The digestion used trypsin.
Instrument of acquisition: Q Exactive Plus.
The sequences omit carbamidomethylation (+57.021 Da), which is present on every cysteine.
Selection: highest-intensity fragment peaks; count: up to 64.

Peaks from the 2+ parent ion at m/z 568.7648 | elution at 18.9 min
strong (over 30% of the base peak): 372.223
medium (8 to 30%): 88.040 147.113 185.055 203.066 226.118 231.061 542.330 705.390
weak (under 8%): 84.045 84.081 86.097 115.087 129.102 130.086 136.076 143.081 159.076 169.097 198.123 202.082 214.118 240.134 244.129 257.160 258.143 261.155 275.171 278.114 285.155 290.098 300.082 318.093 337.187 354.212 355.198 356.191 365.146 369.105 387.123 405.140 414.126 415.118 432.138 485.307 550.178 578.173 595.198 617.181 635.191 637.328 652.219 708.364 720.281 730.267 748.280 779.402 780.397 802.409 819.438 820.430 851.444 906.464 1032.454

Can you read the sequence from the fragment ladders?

The neutral mass is 1135.515 Da for the 2+ precursor at m/z 568.7648.

The y series goes from the C-terminus, and its starting value is water plus a proton (19.018):
y1 147.113: +128.095 = K
y2 275.171: +128.058 = Q
y3 372.223: +97.052 = P
y4 485.307: +113.084 = L/I
y5 542.330: +57.023 = G
y6 705.390: +163.060 = Y
y7 819.438: +114.048 = N
y8 906.464: +87.026 = S
Delta (MH+ - last y): 230.06 = a mass that would fit D + D

b ladder as read from the N-terminus, with a proton (1.007) as the base:
b2 231.061: +230.054 = a mass that would fit D + D
b3 318.093: +87.032 = S
b4 432.138: +114.045 = N
b5 595.198: +163.060 = Y
b6 652.219: +57.021 = G

Result: [230.054 Da]SNYGLPQK, incomplete where a mass is shown. L = Leu or Ile.

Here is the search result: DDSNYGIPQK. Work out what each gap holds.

DD accounts for the 230.054 gap (calc. 230.054).
The peptide's calculated mass is 1135.515 Da.

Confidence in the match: 0.99
Peak assignments: 84.045 [imm(Q-NH3)], 84.081 [imm(K-NH3)], 86.097 [imm(L/I)], 88.040 [a(1)], 129.102 [y(1)-H2O], 130.086 [y(1)-NH3], 136.076 [imm(Y)], 147.113 [y(1)], 198.123 [internal-PQ-CO], 202.082 [internal-SN], 203.066 [a(2)], 226.118 [internal-PQ], 231.061 [b(2)], 257.160 [y(2)-H2O], 258.143 [y(2)-NH3], 275.171 [y(2)], 278.114 [internal-NY], 290.098 [a(3)], 300.082 [b(3)-H2O], 318.093 [b(3)], 354.212 [y(3)-H2O], 355.198 [y(3)-NH3], 365.146 [internal-SNY], 372.223 [y(3)], 414.126 [b(4)-H2O], 432.138 [b(4)], 485.307 [y(4)], 542.330 [y(5)], 578.173 [b(5)-NH3], 595.198 [b(5)], 635.191 [b(6)-NH3], 652.219 [b(6)], 705.390 [y(6)], 748.280 [b(7)-NH3], 802.409 [y(7)-NH3], 819.438 [y(7)], 906.464 [y(8)]